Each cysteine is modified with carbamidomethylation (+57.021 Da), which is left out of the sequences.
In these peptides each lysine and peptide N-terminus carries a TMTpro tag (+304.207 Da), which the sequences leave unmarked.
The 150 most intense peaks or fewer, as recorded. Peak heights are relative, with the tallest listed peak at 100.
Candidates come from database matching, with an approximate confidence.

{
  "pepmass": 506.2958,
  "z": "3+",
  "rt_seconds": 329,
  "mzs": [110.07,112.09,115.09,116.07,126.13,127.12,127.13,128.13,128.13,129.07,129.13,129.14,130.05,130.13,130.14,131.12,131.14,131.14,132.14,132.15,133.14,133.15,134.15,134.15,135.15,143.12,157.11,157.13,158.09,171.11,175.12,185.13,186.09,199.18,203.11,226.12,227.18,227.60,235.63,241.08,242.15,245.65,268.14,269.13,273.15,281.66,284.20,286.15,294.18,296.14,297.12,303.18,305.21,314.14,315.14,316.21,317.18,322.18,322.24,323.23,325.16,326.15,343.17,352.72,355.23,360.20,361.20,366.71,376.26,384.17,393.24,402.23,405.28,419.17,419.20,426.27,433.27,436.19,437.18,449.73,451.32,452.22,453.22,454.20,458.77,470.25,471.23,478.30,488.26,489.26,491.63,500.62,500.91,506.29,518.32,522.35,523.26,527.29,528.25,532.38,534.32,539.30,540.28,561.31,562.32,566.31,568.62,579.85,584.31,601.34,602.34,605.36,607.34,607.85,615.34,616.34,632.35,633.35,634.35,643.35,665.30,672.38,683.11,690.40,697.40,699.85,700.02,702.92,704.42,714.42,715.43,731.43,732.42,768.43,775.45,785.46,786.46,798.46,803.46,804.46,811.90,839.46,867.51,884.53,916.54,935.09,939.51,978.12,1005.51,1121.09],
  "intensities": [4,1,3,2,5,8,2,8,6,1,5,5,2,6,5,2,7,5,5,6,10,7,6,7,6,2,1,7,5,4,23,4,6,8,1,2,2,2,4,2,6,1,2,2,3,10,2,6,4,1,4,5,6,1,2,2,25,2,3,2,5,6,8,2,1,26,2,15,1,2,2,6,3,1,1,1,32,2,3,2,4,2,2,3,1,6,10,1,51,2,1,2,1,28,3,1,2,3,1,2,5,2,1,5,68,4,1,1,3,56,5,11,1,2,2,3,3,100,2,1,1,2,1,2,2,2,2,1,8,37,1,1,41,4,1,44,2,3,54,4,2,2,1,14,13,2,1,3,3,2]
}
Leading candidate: QEAVALLQGQR - near certain, 99%
Mods: only the fixed ones
Chemical formula: C59[13C]7H114N18[15N]2O20
Theoretical neutral mass: 1515.8694 Da
Bond coverage: 10 of 10
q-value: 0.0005
Measured neutral mass: 1515.866 Da
Order taken from the database: none
Fragment annotation: y1 +R 175.12, y2 +Q 303.18, y3 +G 360.20, y4 +Q 488.26, y5 +L 601.34, y6 +L 714.42, y7 +A 785.46, y7²⁺ 393.24, y8 +V 884.53, b1 +Q 433.27, b2 +E 562.32, b3 +A 633.35, b4 +V 732.42, b5 +A 803.46, b6 +L 916.54, y1-H2O 157.11, y1-NH3 158.09, y2-NH3 286.15, y3-NH3 343.17, y4-H2O 470.25, y4-NH3 471.23, y5-NH3 584.31, y6-NH3 697.40, y7-NH3 768.43, y8-NH3 867.51, b3-H2O 615.34, a1 405.28, a2 534.32, a3 605.36, a4 704.42, p-NH3³⁺ 500.62, p³⁺ 506.29, AV-CO internal 143.12, AL-CO internal 157.13, AV internal 171.11, AL internal 185.13, QG internal 186.09, LL-CO internal 199.18, LL internal 227.18, LQ internal 242.15, VAL internal 284.20, QGQ internal 314.14, LLQ internal 355.23, ALLQ internal 426.27, imm R-NH3 112.09, intact tag 305.21, tag reporter 126.13, tag reporter 127.12, tag reporter 127.13, tag reporter 128.13, tag reporter 128.13, tag reporter 129.13, tag reporter 129.14, tag reporter 130.13, tag reporter 130.14, tag reporter 131.14, tag reporter 131.14, tag reporter 132.14, tag reporter 132.15, tag reporter 133.14, tag reporter 133.15, tag reporter 134.15, tag reporter 134.15, tag reporter 135.15, y3 M+1 361.20, y4 M+1 489.26, y5 M+1 602.34, b3 M+1 634.35, y7 M+1 786.46, b5 M+1 804.46

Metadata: The biological source of the sample is Homo sapiens. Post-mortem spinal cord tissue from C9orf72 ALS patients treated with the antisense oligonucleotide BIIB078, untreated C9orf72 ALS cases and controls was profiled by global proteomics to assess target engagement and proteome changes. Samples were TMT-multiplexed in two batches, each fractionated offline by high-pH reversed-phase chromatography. Digest: trypsin. Setup: Orbitrap Astral, HCD.